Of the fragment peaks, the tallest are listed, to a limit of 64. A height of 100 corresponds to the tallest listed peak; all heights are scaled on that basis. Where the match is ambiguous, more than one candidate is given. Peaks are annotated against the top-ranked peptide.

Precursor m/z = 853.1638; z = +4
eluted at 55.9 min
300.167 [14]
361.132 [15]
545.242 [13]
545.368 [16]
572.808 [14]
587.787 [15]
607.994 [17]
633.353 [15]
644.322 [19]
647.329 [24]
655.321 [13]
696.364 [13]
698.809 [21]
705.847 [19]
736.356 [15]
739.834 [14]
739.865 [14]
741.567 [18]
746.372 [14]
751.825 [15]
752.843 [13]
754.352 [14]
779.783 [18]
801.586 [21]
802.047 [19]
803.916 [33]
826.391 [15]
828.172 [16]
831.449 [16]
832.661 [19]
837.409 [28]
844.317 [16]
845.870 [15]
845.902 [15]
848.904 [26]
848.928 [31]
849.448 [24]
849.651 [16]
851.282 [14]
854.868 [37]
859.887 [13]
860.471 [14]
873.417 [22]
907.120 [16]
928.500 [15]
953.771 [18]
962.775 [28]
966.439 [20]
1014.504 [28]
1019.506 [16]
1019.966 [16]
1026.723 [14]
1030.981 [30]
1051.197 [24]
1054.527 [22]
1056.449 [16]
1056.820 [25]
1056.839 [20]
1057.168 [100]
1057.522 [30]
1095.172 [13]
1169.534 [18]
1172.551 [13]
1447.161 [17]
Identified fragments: y7+ = 746.372, y12++ = 696.364, y13++ +S = 739.865, y14++ +Q = 803.916, y19++ = 1054.527, y27+++ = 1056.839, b14++ = 845.870, b16++ +LQ = 966.439, b24++ = 1447.161, precursor-NH3++++ = 848.904
Rank 1: LQEEM(ox)LQREEAESTLQSFRQDVDNASLAR (90%)
Formula: C140H229N43O54S; Theoretical neutral mass: 3408.6216 Da; Matched intensity: 15%; Bond coverage: 8 of 28; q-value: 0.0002; From protein: Vimentin (VIM, P48616); Species: Bos taurus; Order not shown by the fragments: L1-Q2, E3-E10, A11-T14, F18-V22, D23-N24, A25-R29

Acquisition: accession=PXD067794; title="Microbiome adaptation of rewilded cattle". The sample derives from Bos taurus. The study examines the gut microbiome of a herd of rewilded cattle foraging on forest plants, grasses and seaweeds, using metagenomics, metaproteomics and plant DNA sequencing. Faecal samples from one collection period were analysed by metaproteomics to see which forages are digested and how microbial functions look. Conditions of this sample: material: feces; setting: rewilded free-ranging herd, forest and coastal foraging; extract: microbial cell protein, in-gel tryptic digest. Digestion was done with trypsin. The spectra were recorded on timsTOF Pro.